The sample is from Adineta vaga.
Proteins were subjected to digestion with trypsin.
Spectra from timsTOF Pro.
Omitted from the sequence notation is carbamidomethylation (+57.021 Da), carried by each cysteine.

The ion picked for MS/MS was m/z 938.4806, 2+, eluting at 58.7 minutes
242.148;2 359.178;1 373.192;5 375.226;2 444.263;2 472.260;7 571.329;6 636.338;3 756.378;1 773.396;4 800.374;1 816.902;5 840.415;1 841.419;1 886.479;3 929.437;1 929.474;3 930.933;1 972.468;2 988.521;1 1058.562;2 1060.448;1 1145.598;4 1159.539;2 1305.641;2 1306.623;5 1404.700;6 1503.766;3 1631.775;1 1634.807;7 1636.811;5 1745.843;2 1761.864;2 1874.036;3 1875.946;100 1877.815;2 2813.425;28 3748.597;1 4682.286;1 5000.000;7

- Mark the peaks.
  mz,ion
375.226,y3
636.338,y5
773.396,y6
886.479,y7
1058.562,y9
1145.598,y10
1305.641,y11
1404.700,y12
1503.766,y13
1634.807,y14
242.148,b2
373.192,b3
472.260,b4
571.329,b5
756.378,y6-NH3
1745.843,y15-NH3
800.374,b7-H2O
972.468,b9-H2O
444.263,a4
929.474,prec-H2O++
1875.946,prec
359.178,int QMV

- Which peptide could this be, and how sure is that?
  LQMVVCSATLHNFEVK, probability 99%

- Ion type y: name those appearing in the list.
  y3, y5, y6, y7, y9, y10, y11, y12, y13 and y14.

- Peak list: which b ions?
  b2, b3, b4 and b5.

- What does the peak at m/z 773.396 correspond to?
  The peak at m/z 773.396 comes from y6, that is, the last 6 residues (HNFEVK), charge 1+.

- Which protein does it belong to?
  ATP-dependent RNA helicase (BJG266_LOCUS4522, A0A814ZM56, Adineta steineri), residues 407 to 422 (other genes whose proteins hold it: 4).